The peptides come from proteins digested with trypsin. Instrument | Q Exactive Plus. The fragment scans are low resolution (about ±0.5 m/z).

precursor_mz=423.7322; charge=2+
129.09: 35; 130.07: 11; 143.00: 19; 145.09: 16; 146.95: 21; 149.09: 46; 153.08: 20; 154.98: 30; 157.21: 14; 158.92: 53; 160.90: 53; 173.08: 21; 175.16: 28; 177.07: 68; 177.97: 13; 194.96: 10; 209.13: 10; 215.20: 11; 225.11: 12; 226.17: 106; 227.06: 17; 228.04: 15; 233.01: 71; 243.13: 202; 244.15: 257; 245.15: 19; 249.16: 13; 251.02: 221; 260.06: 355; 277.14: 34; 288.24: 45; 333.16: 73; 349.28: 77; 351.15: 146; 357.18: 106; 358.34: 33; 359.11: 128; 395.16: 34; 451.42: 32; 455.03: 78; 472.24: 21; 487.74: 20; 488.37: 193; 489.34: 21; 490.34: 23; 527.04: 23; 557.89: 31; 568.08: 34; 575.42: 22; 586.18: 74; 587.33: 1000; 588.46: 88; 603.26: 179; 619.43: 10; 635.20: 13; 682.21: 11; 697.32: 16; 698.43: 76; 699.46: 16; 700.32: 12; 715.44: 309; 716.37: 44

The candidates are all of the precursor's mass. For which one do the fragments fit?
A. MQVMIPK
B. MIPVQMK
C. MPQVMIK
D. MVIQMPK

Answer: A (MQVMIPK). In terms of matched b and y ions, the counts are 12 for A, 5 for B, 8 for C and 7 for D.

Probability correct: 99%
Marked peaks: 129.09 -> y1-H2O, 146.95 -> y1, 226.17 -> y2-H2O, 243.13 -> b2-NH3, 244.15 -> y2, 260.06 -> b2, 357.18 -> y3, 359.11 -> b3, 472.24 -> b4-H2O, 488.37 -> y4, 489.34 -> y4 13C, 586.18 -> b5-NH3, 587.33 -> y5, 588.46 -> y5 13C, 603.26 -> b5, 698.43 -> y6-NH3, 699.46 -> y6-NH3 13C, 715.44 -> y6, 716.37 -> y6 13C